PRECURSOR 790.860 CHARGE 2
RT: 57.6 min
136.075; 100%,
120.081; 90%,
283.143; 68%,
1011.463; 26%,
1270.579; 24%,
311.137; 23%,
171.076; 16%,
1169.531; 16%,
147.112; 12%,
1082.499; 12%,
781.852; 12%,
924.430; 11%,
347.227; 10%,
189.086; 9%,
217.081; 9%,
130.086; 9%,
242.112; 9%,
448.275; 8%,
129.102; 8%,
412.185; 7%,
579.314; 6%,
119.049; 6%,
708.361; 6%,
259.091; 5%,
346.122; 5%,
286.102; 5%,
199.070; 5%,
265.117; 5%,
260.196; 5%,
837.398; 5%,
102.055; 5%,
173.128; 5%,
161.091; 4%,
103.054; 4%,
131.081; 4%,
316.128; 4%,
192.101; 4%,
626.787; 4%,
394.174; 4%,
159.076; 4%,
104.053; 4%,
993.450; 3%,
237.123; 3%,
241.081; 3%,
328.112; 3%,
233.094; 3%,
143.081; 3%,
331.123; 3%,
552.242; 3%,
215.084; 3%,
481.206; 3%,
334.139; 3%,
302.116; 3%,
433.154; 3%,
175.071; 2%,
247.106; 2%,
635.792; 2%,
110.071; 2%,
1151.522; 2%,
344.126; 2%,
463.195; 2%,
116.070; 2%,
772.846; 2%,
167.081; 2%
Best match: FYTSASSEEMTSLK
Estimated confidence: confident
Modifications: none
Formula: C68H105N15O26S
Intensity explained: 90%
Source protein: Heat shock protein 90 (bma-hsp-90, A0A0H5S7Y7)
Taxon: Brugia malayi
Explained peaks: 102.055 = immonium E | 104.053 = immonium M | 120.081 = immonium F | 129.102 = y1-H2O | 130.086 = y1-NH3 | 131.081 = internal SA-CO | 136.075 = immonium Y | 147.112 = y1 | 159.076 = internal SA | 161.091 = internal TS-CO | 171.076 = internal TS-H2O | 175.071 = internal SS | 189.086 = internal TS | 199.070 = internal SE-H2O | 215.084 = internal MT-H2O | 217.081 = internal SE | 233.094 = internal MT | 237.123 = internal YT-CO | 241.081 = internal EE-H2O | 247.106 = internal YT-H2O | 259.091 = internal EE | 260.196 = y2 | 265.117 = internal YT | 283.143 = a2 | 311.137 = b2 | 328.112 = internal SEE-H2O | 346.122 = internal SEE | 347.227 = y3 | 394.174 = b3-H2O | 412.185 = b3 | 433.154 = internal SSEE | 448.275 = y4 | 481.206 = b4-H2O | 552.242 = b5-H2O | 579.314 = y5 | 626.787 = y12-H2O(2+) | 635.792 = y12(2+) | 708.361 = y6 | 781.852 = precursor-H2O(2+) | 837.398 = y7 | 924.430 = y8 | 993.450 = y9-H2O | 1011.463 = y9 | 1082.499 = y10 | 1151.522 = y11-H2O | 1169.531 = y11 | 1270.579 = y12

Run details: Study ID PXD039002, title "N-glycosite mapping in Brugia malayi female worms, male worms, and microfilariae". Origin (species): Brugia malayi. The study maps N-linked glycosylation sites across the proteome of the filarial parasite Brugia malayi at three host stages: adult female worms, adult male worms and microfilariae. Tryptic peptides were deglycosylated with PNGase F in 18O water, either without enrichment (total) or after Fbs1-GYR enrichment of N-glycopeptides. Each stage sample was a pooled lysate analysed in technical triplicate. The sample: material: microfilariae; time: microfilariae; treatment: PNGase F deglycosylation in 18O water; extract: total tryptic peptides (no enrichment). Digest: trypsin. The mass spectrometer used was Q Exactive, with HCD as the fragmentation method.